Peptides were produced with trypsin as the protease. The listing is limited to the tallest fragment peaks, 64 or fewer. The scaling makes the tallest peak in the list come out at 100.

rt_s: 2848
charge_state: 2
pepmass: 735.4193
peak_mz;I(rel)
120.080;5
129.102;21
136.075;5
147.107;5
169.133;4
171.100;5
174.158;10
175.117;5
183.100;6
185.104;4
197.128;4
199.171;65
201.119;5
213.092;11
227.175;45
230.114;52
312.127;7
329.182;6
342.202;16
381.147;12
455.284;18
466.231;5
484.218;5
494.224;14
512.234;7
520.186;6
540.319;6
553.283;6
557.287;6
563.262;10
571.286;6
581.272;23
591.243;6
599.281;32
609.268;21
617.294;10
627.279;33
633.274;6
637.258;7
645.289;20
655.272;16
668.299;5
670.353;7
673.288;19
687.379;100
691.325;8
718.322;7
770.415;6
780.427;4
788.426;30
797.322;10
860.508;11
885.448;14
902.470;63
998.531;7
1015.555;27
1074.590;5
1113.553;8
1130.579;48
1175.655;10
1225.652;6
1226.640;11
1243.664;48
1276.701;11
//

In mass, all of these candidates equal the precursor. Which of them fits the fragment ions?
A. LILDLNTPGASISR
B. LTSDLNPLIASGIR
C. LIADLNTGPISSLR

Result: A, LILDLNTPGASISR. Matched fragment ions of the b and y series: 9 for A, 1 for B and 3 for C.

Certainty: almost certain, 99%
Annotation: 175.117: y1+ | 687.379: y7+ | 788.426: y8+ | 902.470: y9+ | 1015.555: y10+ | 1130.579: y11+ | 1243.664: y12+ | 227.175: b2+ | 455.284: b4+ | 670.353: y7-NH3+ | 770.415: y8-H2O+ | 885.448: y9-NH3+ | 998.531: y10-NH3+ | 1113.553: y11-NH3+ | 1225.652: y12-H2O+ | 1226.640: y12-NH3+ | 329.182: internal LNT | 342.202: internal ILD